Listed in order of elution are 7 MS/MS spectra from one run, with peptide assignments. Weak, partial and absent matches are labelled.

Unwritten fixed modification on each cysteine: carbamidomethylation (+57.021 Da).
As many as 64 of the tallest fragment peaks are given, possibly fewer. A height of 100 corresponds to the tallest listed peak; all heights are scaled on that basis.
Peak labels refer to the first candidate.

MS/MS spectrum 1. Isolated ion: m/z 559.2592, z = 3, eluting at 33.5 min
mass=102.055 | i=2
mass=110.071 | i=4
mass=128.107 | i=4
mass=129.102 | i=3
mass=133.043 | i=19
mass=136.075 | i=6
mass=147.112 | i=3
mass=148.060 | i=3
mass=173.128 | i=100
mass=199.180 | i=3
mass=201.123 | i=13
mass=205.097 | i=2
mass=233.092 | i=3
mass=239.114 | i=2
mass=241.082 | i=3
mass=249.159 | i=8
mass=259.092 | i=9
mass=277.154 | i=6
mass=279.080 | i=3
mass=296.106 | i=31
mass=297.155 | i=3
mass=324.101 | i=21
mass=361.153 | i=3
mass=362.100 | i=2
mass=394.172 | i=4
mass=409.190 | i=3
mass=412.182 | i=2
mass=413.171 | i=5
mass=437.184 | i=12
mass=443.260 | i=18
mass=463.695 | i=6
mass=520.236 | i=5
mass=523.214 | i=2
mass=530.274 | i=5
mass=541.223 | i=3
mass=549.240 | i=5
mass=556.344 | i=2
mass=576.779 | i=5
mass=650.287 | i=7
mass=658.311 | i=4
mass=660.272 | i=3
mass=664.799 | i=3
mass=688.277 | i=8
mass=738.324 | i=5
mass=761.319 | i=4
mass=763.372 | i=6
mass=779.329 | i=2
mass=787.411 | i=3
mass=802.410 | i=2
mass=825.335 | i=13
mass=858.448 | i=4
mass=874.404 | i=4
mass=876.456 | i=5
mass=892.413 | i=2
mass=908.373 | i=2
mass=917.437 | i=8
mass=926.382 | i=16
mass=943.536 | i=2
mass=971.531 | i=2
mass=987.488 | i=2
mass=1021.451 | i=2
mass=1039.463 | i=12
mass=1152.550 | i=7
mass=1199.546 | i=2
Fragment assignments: Imm-E at 102.055 | Imm-H at 110.071 | Imm-C(cam) at 133.043 | Imm-Y at 136.075 | y1 at 148.060 | a2 at 173.128 | b2 at 201.123 | internal TH at 239.114 | y2-H2O at 241.082 | internal YI-CO at 249.159 | y2 at 259.092 | internal YI at 277.154 | internal CY-CO at 296.106 | internal CY at 324.101 | b3 at 361.153 | y7²⁺ at 413.171 | internal LCY at 437.184 | y8²⁺ at 463.695 | y9²⁺ at 520.236 | y10²⁺ at 576.779 | y11²⁺ at 658.311 | y6 at 688.277 | y12²⁺ at 738.324 | y7 at 825.335 | y8-H2O at 908.373 | y8 at 926.382 | y9-H2O at 1021.451 | y9 at 1039.463 | y10 at 1152.550
ID: SLCYIITHGDEKE[Dehydrated]E, probability 55%; else SLCYIITHGD[Dehydrated]EKEE, probability 20%; else SLCYIITHGDEKEE[Dehydrated], probability 5%; else SLCYIITHGDE[Dehydrated]KEE, probability 5%
From protein: Myosin regulatory light chain 2, atrial isoform (MYL7, Q01449) | Neutral mass: 1674.756 Da

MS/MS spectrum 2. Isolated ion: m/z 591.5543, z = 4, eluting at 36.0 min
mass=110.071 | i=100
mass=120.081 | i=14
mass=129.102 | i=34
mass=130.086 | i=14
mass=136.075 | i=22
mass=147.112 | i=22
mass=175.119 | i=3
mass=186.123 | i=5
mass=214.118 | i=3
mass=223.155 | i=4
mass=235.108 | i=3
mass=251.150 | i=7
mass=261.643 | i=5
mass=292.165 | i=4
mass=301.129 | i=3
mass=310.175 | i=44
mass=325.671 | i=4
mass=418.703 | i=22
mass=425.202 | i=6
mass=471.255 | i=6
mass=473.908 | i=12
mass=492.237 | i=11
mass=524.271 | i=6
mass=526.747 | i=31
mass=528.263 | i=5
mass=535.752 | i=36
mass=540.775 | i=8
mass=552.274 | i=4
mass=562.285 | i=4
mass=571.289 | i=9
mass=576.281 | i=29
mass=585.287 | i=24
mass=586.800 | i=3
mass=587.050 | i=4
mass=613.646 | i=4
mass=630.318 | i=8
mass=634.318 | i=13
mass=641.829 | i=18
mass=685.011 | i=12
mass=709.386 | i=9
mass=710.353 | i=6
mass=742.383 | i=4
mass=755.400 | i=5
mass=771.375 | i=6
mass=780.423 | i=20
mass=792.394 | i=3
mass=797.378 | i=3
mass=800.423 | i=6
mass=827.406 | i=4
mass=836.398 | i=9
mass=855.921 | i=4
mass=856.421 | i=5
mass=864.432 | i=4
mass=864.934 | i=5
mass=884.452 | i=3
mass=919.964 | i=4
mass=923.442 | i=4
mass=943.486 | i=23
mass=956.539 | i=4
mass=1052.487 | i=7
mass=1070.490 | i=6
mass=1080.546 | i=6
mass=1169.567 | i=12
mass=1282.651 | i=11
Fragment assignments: Imm-H at 110.071 | Imm-F at 120.081 | y1-H2O at 129.102 | y1-NH3 at 130.086 | Imm-Y at 136.075 | y1 at 147.112 | internal GK at 186.123 | a2 at 223.155 | internal FS at 235.108 | b2 at 251.150 | b4²⁺ at 261.643 | y2-H2O at 292.165 | internal HY at 301.129 | y2 at 310.175 | b5²⁺ at 325.671 | b7²⁺ at 418.703 | y3 at 425.202 | b12³⁺ at 473.908 | b8²⁺ at 492.237 | y4 at 524.271 | b9-H2O²⁺ at 526.747 | b13³⁺ at 528.263 | b9²⁺ at 535.752 | y9²⁺ at 540.775 | b10-H2O²⁺ at 576.281 | b10²⁺ at 585.287 | precursor-H2O⁴⁺ at 586.800 | precursor-NH3⁴⁺ at 587.050 | b16³⁺ at 613.646 | b11²⁺ at 641.829 | b18³⁺ at 685.011 | y6 at 709.386 | b12²⁺ at 710.353 | y19³⁺ at 742.383 | y7 at 780.423 | b14²⁺ at 827.406 | b7 at 836.398 | b15²⁺ at 855.921 | b15²⁺ M+1 at 856.421 | b16²⁺ at 919.964 | y8 at 943.486 | b9-H2O at 1052.487 | b9 at 1070.490 | y9 at 1080.546 | b10 at 1169.567 | b11 at 1282.651
ID: HLRDQADFSVLHYAGKVDYK isolated at M+1, probability 99%
Modified residues: none | Chemical formula: C107H160N30O31 | Matched intensity: 87% | Cleavages seen: 17 of 19 | From protein: Myosin-14 (MYH14, Q7Z406) | Neutral mass: 2362.188 Da (M+1 peak) | Order taken from the database: R3-D4, A6-D7

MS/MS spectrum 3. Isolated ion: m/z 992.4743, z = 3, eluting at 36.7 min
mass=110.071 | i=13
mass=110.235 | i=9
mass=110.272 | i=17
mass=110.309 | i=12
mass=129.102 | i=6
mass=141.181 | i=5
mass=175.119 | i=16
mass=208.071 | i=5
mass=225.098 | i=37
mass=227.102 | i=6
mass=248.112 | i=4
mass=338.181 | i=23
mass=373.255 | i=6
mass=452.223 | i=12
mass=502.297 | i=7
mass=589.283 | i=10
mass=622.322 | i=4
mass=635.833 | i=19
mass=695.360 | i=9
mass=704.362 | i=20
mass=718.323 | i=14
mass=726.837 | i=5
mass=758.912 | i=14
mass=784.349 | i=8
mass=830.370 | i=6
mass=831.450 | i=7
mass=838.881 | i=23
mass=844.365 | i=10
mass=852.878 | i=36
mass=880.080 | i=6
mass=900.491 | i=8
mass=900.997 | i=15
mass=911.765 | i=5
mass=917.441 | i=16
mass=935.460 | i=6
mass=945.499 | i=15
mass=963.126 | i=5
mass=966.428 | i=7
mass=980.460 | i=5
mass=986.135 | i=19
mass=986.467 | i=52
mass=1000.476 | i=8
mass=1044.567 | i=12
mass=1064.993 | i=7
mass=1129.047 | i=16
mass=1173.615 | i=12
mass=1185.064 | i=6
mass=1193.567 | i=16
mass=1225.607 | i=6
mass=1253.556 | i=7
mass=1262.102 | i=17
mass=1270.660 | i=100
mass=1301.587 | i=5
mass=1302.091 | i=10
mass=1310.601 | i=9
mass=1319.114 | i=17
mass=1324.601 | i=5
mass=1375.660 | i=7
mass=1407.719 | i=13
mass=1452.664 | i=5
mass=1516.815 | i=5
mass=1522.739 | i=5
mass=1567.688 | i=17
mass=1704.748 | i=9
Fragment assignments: Imm-H at 110.071 | y1 at 175.119 | b2 at 225.098 | internal PE at 227.102 | b3 at 338.181 | y3 at 373.255 | b4 at 452.223 | y4 at 502.297 | b5 at 589.283 | y11²⁺ at 635.833 | y12-H2O²⁺ at 695.360 | y12²⁺ at 704.362 | b6 at 718.323 | b12²⁺ at 726.837 | b13²⁺ at 784.349 | y7 at 831.450 | b14-NH3²⁺ at 844.365 | b14²⁺ at 852.878 | y23³⁺ at 917.441 | y8 at 945.499 | y24³⁺ at 963.126 | precursor-H2O³⁺ at 986.135 | precursor-NH3³⁺ at 986.467 | y17²⁺ at 1000.476 | y9 at 1044.567 | y18²⁺ at 1064.993 | y19²⁺ at 1129.047 | y10 at 1173.615 | y20-NH3²⁺ at 1185.064 | y20²⁺ at 1193.567 | y21²⁺ at 1262.102 | y11 at 1270.660 | b22²⁺ at 1301.587 | b22²⁺ M+1 at 1302.091 | y22-NH3²⁺ at 1310.601 | y22²⁺ at 1319.114 | b11 at 1324.601 | y23²⁺ at 1375.660 | y12 at 1407.719 | b12 at 1452.664 | y13 at 1522.739 | b13 at 1567.688 | b14 at 1704.748
ID: SHLNHEKEMFAQDHPEVNSLEEVVR isolated at M+1, probability 99%
Modified residues: none | Chemical formula: C127H196N38O43S | Matched intensity: 79% | Cleavages seen: 19 of 24 | From protein: NADP-dependent malic enzyme, mitochondrial (ME3, Q16798) | Neutral mass: 2974.401 Da (M+1 peak) | Order taken from the database: M9-A11, S19-E21

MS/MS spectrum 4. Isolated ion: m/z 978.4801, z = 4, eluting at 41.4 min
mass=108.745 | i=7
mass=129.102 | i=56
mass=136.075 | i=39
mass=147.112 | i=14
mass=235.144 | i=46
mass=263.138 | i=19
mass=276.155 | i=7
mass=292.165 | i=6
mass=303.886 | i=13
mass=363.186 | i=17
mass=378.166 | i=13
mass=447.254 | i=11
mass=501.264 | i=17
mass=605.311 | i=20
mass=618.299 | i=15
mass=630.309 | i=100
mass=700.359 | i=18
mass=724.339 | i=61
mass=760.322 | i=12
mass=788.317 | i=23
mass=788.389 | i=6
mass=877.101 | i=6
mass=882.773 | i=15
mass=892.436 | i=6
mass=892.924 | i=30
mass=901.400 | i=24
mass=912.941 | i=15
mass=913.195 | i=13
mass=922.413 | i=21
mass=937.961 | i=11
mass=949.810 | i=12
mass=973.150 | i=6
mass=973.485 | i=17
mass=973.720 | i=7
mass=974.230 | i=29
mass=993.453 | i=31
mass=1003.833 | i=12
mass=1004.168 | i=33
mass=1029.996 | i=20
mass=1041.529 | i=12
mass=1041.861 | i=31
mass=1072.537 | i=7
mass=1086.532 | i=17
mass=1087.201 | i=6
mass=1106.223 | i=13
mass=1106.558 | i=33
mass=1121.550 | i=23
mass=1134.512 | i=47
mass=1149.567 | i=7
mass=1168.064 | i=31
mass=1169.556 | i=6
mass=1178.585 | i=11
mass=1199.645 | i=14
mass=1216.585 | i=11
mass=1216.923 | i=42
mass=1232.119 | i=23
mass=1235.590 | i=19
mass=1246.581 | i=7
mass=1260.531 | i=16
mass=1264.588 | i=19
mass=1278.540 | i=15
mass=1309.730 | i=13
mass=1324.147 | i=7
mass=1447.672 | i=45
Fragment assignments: y1-H2O at 129.102 | Imm-Y at 136.075 | y1 at 147.112 | a2 at 235.144 | b2 at 263.138 | y2 at 276.155 | internal YK at 292.165 | y3 at 363.186 | b3 at 378.166 | y5 at 605.311 | y11²⁺ at 618.299 | y13²⁺ at 724.339 | a7 at 760.322 | b7 at 788.317 | y14²⁺ at 788.389 | y23³⁺ at 882.773 | b23³⁺ at 892.436 | b8 at 901.400 | y8 at 922.413 | b25³⁺ at 973.150 | b25³⁺ M+1 at 973.485 | precursor-H2O⁴⁺ at 973.720 | y9 at 993.453 | y26³⁺ at 1003.833 | y26³⁺ M+1 at 1004.168 | b18²⁺ at 1029.996 | y27³⁺ at 1041.529 | y27³⁺ M+1 at 1041.861 | b19²⁺ at 1086.532 | y28³⁺ at 1087.201 | y29³⁺ at 1106.223 | y29³⁺ M+1 at 1106.558 | y10 at 1121.550 | b20²⁺ at 1168.064 | y32³⁺ at 1216.585 | y32³⁺ M+1 at 1216.923 | b21²⁺ at 1232.119 | y11 at 1235.590 | b11-H2O at 1246.581 | b11 at 1264.588 | y13 at 1447.672
ID: YVDSEGHLYTVPIREQGNIYKPN[Deamidated]NKAMADELSEK isolated at M+1, probability 85%; else YVDSEGHLYTVPIREQGNIYKPNN[Deamidated]KAMADELSEK isolated at M+1, probability 5%
Modified residues: deamidation on N23 | Chemical formula: C171H265N45O58S | Matched intensity: 67% | Cleavages seen: 19 of 33 | From protein: Caveolin-1 (CAV1, Q03135) | Neutral mass: 3909.891 Da (M+1 peak) | Order taken from the database: Y1-V2, S4-E5, Y9-V11, P12-N18, P22-N23, M27-D29, E30-L31

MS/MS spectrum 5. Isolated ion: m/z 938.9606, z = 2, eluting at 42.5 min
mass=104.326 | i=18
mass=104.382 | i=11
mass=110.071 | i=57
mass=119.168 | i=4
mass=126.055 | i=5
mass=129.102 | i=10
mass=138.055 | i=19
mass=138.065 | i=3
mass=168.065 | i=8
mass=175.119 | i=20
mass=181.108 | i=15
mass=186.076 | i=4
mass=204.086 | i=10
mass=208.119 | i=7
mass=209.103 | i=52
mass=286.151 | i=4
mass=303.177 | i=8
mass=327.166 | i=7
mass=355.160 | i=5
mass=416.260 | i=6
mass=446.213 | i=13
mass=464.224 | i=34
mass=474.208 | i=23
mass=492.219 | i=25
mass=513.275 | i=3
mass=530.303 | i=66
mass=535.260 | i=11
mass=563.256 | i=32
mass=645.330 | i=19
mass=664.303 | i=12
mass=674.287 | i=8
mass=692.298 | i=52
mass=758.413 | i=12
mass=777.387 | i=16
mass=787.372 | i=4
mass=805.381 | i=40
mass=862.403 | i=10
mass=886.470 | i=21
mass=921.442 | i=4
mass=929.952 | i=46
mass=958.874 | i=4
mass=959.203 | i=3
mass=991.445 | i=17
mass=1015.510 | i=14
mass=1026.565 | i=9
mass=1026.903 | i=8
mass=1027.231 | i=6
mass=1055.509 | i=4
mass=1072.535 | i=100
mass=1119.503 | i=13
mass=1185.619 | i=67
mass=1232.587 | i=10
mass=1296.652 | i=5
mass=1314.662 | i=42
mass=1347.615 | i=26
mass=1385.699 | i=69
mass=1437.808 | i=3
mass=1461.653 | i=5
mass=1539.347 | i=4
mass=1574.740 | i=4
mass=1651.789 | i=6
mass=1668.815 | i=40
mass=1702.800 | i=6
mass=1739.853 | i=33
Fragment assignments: Imm-H at 110.071 | y1 at 175.119 | a2 at 181.108 | b2 at 209.103 | y2-NH3 at 286.151 | y2 at 303.177 | internal AD[Dehydrated]SV at 355.160 | y3 at 416.260 | a5 at 464.224 | b5-H2O at 474.208 | b5 at 492.219 | y4-NH3 at 513.275 | y4 at 530.303 | a6 at 535.260 | b6 at 563.256 | y5 at 645.330 | a7 at 664.303 | b7-H2O at 674.287 | b7 at 692.298 | y6 at 758.413 | a8 at 777.387 | b8-H2O at 787.372 | b8 at 805.381 | b9 at 862.403 | y7 at 886.470 | precursor-H2O²⁺ at 929.952 | b10 at 991.445 | y8 at 1015.510 | y9-NH3 at 1055.509 | y9 at 1072.535 | b11 at 1119.503 | y10 at 1185.619 | b12 at 1232.587 | y11-H2O at 1296.652 | y11 at 1314.662 | b13 at 1347.615 | y12 at 1385.699 | b14 at 1461.653 | b15 at 1574.740 | y15-NH3 at 1651.789 | y15 at 1668.815 | b16 at 1702.800 | y16 at 1739.853
ID: HAD[Dehydrated]SVAELGEQIDNLQR, probability 75%; else HADS[Dehydrated]VAELGEQIDNLQR, probability 10%
Neutral mass: 1875.907 Da

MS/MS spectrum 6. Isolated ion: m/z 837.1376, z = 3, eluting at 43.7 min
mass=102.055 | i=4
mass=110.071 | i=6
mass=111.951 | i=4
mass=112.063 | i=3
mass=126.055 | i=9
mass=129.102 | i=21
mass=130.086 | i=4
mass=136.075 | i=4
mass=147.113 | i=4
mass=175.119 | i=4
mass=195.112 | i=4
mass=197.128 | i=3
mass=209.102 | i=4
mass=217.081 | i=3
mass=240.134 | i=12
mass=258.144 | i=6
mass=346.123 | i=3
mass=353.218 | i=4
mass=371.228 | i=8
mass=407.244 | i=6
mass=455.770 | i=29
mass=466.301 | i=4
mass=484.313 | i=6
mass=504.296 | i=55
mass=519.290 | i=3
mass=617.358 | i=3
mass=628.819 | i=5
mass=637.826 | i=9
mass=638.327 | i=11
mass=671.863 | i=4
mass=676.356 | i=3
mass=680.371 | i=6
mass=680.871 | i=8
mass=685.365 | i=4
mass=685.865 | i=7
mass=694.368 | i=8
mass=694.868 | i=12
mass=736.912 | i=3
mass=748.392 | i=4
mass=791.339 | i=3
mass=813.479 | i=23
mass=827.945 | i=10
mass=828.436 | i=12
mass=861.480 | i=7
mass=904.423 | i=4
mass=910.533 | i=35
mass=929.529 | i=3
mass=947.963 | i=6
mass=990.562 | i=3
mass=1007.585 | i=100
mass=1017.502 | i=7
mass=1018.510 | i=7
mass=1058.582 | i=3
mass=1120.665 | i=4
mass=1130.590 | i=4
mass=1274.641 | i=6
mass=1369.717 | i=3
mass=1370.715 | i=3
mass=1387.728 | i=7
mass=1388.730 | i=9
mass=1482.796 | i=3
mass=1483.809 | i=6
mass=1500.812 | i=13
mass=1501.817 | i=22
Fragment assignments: a1 at 102.055 | y1-H2O at 129.102 | y1-NH3 at 130.086 | y1 at 147.113 | internal PP at 195.112 | internal PV at 197.128 | internal SE at 217.081 | b2-H2O at 240.134 | b2 at 258.144 | internal SEE at 346.123 | b3-H2O at 353.218 | b3 at 371.228 | y7²⁺ at 407.244 | y8²⁺ at 455.770 | b4-H2O at 466.301 | b4 at 484.313 | y9²⁺ at 504.296 | internal PPPVQ at 519.290 | y5 at 617.358 | b11-H2O²⁺ at 628.819 | b11²⁺ at 637.826 | b11²⁺ M+1 at 638.327 | b12-H2O²⁺ at 685.365 | b12-H2O²⁺ M+1 at 685.865 | b12²⁺ at 694.368 | b12²⁺ M+1 at 694.868 | y7 at 813.479 | y8 at 910.533 | b8 at 929.529 | y9-NH3 at 990.562 | y9 at 1007.585 | y10 at 1120.665 | b11 at 1274.641 | b12-H2O at 1369.717 | b12-H2O M+1 at 1370.715 | b12 at 1387.728 | b12 M+1 at 1388.730 | b13-H2O at 1482.796 | b13-H2O M+1 at 1483.809 | b13 at 1500.812 | b13 M+1 at 1501.817
ID: EKLLSKETSEELLPPPVQTQIK isolated at M+2, probability 99%
Modified residues: none | Chemical formula: C112H191N27O37 | Matched intensity: 79% | Cleavages seen: 11 of 21 | From protein: NADH dehydrogenase [ubiquinone] 1 alpha subcomplex assembly factor 2 (NDUFAF2, Q8N183) | Neutral mass: 2508.391 Da (M+2 peak) | Order taken from the database: E1-K2, S5-T8, S9-E11, P16-V17, Q18-I21

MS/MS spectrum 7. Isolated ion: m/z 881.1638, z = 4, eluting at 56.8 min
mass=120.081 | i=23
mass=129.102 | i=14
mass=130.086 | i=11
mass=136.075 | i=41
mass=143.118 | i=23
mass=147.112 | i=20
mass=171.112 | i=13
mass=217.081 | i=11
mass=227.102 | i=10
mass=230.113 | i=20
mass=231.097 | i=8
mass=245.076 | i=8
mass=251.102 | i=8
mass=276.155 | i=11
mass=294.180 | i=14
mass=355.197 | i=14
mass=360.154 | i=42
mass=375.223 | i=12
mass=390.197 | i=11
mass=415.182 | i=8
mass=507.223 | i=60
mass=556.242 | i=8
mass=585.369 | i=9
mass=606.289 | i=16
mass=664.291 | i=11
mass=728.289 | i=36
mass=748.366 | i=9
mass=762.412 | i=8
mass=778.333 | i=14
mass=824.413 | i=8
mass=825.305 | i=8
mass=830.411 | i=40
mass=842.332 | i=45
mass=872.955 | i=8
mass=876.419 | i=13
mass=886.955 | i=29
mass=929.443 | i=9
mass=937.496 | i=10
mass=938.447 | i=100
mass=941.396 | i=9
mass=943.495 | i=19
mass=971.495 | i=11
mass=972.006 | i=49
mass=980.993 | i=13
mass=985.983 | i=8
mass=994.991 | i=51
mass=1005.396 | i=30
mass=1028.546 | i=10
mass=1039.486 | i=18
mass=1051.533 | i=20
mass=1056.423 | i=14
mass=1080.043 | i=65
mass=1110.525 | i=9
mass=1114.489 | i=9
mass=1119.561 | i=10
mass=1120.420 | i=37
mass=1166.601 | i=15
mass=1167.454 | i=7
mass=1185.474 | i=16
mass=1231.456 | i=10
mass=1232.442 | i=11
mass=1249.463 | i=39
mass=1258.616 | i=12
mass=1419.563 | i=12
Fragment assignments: Imm-F at 120.081 | y1-H2O at 129.102 | y1-NH3 at 130.086 | Imm-Y at 136.075 | internal LG-CO at 143.118 | y1 at 147.112 | internal LG at 171.112 | b2 at 217.081 | internal PE at 227.102 | internal ED at 245.076 | y2 at 294.180 | internal PEK at 355.197 | internal GIED at 415.182 | y4 at 556.242 | y6-CH4SO at 664.291 | y6 at 728.289 | y7-CH4SO at 778.333 | y7-NH3 at 825.305 | b14²⁺ at 830.411 | y7 at 842.332 | b16-H2O²⁺ at 929.443 | b16²⁺ at 938.447 | y8-CH4SO at 941.396 | b17-H2O²⁺ at 985.983 | b17²⁺ at 994.991 | y8 at 1005.396 | b18²⁺ at 1051.533 | y9-CH4SO at 1056.423 | b19²⁺ at 1080.043 | b10 at 1114.489 | y9 at 1120.420 | y10-H2O at 1231.456 | y10-NH3 at 1232.442 | y10 at 1249.463 | b22²⁺ at 1258.616 | y12 at 1419.563
ID: TDPEKGEIEDYRLLTDILGIEDYNGDM[Oxidation]DFK isolated at M+1, probability 99%
Modified residues: oxidation on M27 | Chemical formula: C153H234N36O57S | Matched intensity: 64% | Cleavages seen: 15 of 29 | From protein: Polyribonucleotide nucleotidyltransferase 1, mitochondrial (PNPT1, Q8TCS8) | Neutral mass: 3520.626 Da (M+1 peak) | Order taken from the database: T1-D2, P3-D10, Y11-L14, T15-D16, G25-D26, M27-D28

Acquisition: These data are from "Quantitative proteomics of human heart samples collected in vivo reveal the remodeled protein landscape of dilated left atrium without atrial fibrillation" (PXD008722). Origin (species): Homo sapiens. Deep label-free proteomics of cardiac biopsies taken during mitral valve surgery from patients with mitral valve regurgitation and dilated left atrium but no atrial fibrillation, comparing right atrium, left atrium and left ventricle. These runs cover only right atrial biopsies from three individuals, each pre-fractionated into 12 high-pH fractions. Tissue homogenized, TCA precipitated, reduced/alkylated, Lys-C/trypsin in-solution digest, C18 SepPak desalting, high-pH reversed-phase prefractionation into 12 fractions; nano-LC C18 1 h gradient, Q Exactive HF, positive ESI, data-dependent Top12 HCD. Sample details: material: right atrium biopsy; clinical group: mitral valve regurgitation; fraction: 2. Proteins were subjected to digestion with trypsin. Method used for fragmentation: HCD.